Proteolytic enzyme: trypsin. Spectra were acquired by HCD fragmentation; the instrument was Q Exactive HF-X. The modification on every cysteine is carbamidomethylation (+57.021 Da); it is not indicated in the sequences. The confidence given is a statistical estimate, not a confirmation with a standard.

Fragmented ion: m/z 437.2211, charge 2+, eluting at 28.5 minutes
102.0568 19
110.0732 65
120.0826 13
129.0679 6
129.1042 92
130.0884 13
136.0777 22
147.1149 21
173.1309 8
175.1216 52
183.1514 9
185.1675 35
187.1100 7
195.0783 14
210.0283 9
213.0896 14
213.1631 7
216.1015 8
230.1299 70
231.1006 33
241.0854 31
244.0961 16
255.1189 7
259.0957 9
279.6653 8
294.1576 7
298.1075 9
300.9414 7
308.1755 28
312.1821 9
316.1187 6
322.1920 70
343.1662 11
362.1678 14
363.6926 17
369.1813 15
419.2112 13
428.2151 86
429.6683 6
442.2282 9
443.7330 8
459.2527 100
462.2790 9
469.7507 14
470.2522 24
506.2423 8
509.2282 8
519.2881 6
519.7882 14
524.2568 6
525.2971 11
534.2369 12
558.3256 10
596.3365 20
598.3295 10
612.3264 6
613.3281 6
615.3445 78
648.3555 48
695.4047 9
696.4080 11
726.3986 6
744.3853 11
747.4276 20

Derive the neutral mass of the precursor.
The value is 872.428 Da, the product of (m/z − 1.00728) and 2.

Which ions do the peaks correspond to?
102.0568 -> a1+ | 110.0732 -> imm H | 120.0826 -> imm F | 175.1216 -> y1+ | 231.1006 -> a2+ | 241.0854 -> b2-H2O+ | 259.0957 -> b2+ | 279.6653 -> y4++ | 294.1576 -> internal GVH | 298.1075 -> b3-H2O+ | 308.1755 -> y5++ | 316.1187 -> b3+ | 322.1920 -> y2+ | 363.6926 -> y6-H2O++ | 428.2151 -> prec-H2O++ | 442.2282 -> y3-NH3+ | 459.2527 -> y3+ | 534.2369 -> b5-H2O+ | 558.3256 -> y4+ | 615.3445 -> y5+ | 744.3853 -> y6+

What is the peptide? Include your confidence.
EEGVHFR
Conf.: 0.99
Competing matches: nothing close

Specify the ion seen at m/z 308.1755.
The peak at m/z 308.1755 is the ion y5++, which here means the last 5 residues (GVHFR), charge 2+.

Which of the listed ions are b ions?
b2 and b3.

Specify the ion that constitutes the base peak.
You are looking at y3+ at m/z 459.2527, which corresponds to the last 3 residues (HFR), charge 1+.

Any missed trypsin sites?
Count: 0.